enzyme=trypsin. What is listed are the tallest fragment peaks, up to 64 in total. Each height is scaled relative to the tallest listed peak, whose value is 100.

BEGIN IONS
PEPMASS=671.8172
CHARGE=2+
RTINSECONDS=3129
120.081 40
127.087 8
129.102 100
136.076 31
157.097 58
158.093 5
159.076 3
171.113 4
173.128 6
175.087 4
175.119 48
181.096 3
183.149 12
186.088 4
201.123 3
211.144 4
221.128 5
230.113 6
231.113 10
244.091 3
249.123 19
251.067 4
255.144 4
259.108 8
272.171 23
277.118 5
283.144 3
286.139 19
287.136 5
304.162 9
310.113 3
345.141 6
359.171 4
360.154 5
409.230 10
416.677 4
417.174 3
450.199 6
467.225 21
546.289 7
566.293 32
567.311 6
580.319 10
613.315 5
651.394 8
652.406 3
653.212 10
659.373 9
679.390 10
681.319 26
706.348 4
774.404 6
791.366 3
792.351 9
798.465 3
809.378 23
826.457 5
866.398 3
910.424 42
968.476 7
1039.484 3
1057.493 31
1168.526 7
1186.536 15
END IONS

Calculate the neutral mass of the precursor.
1341.620 Da = 2 × (m/z − 1.00728).

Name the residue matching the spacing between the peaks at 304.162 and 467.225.
They sit 163.063 apart, and that matches tyrosine (Y) (residue mass 163.063).

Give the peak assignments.
y1 = 175.119, y2 = 304.162, y3 = 467.225, y4 = 566.293, y5 = 681.319, y6 = 809.378, y7 = 910.424, y8 = 1057.493, y9 = 1186.536, b2 = 157.097, b3 = 286.139, b10 = 1168.526, y1-NH3 = 158.093, y2-NH3 = 287.136, y3-NH3 = 450.199, y6-H2O = 791.366, y6-NH3 = 792.351, a2 = 129.102, internal FT-CO = 221.128, internal TQ = 230.113, internal FT-H2O = 231.113, internal QD = 244.091, internal FT = 249.123, internal EF-H2O = 259.108, internal EF = 277.118, internal TQD = 345.141, immonium F = 120.081, immonium Y = 136.076

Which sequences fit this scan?
GVEFTQDVYER
Match confidence: 99%

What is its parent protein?
phenylalanine--tRNA ligase (PTSG_03638, F2U661, Salpingoeca rosetta), residues 120 to 130.

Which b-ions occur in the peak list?
b2, b3 and b10.

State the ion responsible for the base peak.
m/z 129.102 is due to a2, that is, the first 2 residues (GV), charge 1+, minus CO.

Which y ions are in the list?
y1, y2, y3, y4, y5, y6, y7, y8 and y9.